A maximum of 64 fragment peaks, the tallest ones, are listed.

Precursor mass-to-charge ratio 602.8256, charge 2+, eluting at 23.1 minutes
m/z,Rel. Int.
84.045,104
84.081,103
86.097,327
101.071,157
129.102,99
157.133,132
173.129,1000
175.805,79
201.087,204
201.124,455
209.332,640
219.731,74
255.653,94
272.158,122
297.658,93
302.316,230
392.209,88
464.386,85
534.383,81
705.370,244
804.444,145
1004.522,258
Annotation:
- y4, 392.209
- y7, 705.370
- y8, 804.444
- y10, 1004.522
- b2, 201.124
- b3, 272.158
- y1-H2O, 129.102
- a2, 173.129
- internal AE, 201.087
- immonium E-H2O, 84.045
- immonium K-NH3, 84.081
- immonium L/I, 86.097
Candidate: TVAEVIAEGSTK, probability 90%
Elemental formula: C51H89N13O20 | Calculated mass: 1203.6347 Da | Error: +1.6 ppm | Bond coverage: 5 of 11 | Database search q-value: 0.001 | Observed mass: 1203.637 Da | Order taken from the database: T1-V2, I6-E8, G9-K12

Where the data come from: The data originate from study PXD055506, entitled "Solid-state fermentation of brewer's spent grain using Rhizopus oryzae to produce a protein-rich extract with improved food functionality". Species listed for the study: Hordeum vulgare and Rhizopus arrhizus. Sample conditions: treatment: solid-state fermentation with Rhizopus oryzae; material: brewer's spent grain. Cleaved with trypsin. Instrument: Q Exactive HF (fragmentation by HCD).